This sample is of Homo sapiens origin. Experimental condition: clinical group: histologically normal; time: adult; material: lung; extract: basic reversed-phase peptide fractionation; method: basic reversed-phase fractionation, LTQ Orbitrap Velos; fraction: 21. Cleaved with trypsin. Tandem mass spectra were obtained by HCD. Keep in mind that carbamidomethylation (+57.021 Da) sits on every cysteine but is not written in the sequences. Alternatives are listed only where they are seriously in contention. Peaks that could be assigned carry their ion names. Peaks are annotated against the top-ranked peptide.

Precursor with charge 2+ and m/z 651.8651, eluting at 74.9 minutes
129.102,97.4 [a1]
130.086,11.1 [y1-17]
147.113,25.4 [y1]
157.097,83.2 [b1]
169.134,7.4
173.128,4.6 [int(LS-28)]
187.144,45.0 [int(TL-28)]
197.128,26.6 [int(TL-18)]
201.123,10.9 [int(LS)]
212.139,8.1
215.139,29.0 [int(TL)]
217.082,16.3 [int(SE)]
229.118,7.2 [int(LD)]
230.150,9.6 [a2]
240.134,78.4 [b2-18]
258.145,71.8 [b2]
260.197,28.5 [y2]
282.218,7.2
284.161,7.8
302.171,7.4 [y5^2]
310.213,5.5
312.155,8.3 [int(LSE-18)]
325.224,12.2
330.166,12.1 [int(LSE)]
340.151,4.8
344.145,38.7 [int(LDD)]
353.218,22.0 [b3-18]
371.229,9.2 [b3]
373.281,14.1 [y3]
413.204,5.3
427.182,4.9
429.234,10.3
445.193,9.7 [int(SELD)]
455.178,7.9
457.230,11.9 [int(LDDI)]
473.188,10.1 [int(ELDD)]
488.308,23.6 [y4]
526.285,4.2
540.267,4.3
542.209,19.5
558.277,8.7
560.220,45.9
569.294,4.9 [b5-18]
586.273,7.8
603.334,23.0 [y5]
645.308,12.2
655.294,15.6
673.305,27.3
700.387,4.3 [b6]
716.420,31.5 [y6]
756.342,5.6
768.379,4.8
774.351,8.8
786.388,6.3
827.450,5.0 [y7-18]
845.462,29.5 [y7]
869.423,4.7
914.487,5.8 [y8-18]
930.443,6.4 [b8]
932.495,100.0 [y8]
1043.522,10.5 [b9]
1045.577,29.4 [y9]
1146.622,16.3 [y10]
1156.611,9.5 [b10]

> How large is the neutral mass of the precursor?
In daltons, 1301.716, from (m/z − 1.00728) × 2.

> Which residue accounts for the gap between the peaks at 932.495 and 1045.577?
The gap equals 113.082 and corresponds to leucine or isoleucine (L/I), which has a residue mass of 113.084.

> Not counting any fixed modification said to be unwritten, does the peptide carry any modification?
Yes. Mods: carbamylation on the N-terminus.

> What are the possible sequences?
(carb)-LTLSELDDIIK
Confidence: near certain, 99%